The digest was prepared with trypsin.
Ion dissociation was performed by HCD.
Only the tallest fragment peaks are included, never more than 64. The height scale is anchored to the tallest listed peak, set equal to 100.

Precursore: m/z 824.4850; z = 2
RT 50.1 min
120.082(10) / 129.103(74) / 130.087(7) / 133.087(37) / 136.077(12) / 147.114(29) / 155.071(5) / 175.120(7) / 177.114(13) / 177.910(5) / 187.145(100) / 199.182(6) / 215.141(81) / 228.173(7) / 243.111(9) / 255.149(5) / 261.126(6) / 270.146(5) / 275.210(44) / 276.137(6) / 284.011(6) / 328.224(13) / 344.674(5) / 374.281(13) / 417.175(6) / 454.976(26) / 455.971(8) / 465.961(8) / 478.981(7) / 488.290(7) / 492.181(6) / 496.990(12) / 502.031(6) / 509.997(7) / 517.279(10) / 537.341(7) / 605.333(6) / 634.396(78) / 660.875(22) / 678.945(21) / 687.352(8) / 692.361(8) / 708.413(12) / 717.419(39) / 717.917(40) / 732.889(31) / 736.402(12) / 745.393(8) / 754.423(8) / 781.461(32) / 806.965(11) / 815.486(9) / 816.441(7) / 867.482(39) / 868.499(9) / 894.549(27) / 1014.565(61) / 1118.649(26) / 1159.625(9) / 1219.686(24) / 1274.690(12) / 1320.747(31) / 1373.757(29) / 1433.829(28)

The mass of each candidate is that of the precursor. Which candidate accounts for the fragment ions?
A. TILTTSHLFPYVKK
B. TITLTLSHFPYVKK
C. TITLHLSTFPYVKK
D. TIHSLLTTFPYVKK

Candidate A: TILTTSHLFPYVKK.

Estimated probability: 0.99
Annotation: imm(F) at 120.08, y1-H2O at 129.10, y1-NH3 at 130.09, imm(Y) at 136.08, y1 at 147.11, a2 at 187.15, b2 at 215.14, int VK at 228.17, int PY at 261.13, y2 at 275.21, b3 at 328.22, y3 at 374.28, int PYVK at 488.29, y4 at 537.34, y5 at 634.40, y11(2+) at 660.88, y12-H2O(2+) at 708.41, y12(2+) at 717.42, y12(2+)+i at 717.92, b7-H2O at 736.40, b7 at 754.42, y6 at 781.46, precursor-H2O(2+) at 815.49, b8 at 867.48, y7 at 894.55, b9 at 1014.57, y9 at 1118.65, y10 at 1219.69, b11 at 1274.69, y11 at 1320.75, b12 at 1373.76, y12 at 1433.83